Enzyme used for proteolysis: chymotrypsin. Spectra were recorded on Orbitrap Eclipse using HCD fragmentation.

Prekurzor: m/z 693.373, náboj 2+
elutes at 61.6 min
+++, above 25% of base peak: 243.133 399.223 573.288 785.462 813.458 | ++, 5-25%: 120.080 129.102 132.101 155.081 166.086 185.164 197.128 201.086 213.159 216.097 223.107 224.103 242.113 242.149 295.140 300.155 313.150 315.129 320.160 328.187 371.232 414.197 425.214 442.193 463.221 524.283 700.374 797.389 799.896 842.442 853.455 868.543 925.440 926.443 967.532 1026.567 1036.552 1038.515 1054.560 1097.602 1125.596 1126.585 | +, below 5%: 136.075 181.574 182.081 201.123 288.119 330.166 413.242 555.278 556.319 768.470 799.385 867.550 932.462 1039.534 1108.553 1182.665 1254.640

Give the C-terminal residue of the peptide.
Leucine or isoleucine [L/I].

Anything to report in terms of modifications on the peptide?
No modification to report.

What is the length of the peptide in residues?
14 amino acid residues.

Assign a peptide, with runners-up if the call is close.
1) SRLQASGLPGSAEL | 0.99

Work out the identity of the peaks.
| m/z | ion |
|---|---|
| 132.101 | y1 |
| 216.097 | internal ASG |
| 224.103 | internal PGS-H2O |
| 242.113 | internal PGS |
| 243.133 | y2-H2O |
| 288.119 | internal SAE |
| 313.150 | internal PGSA |
| 442.193 | internal PGSAE |
| 555.278 | y6-H2O |
| 556.319 | b5 |
| 573.288 | y6 |
| 700.374 | b7 |
| 785.462 | a8 |
| 813.458 | b8 |
| 967.532 | b10 |
| 1026.567 | a11 |
| 1036.552 | b11-H2O |
| 1054.560 | b11 |
| 1097.602 | a12 |
| 1125.596 | b12 |
| 1254.640 | b13 |
Another precursor seems to contribute: SSLHVSGEQLSQL (2+, m/z 692.86): b4 425.214, b5 524.283, b9 925.440, b10 1038.515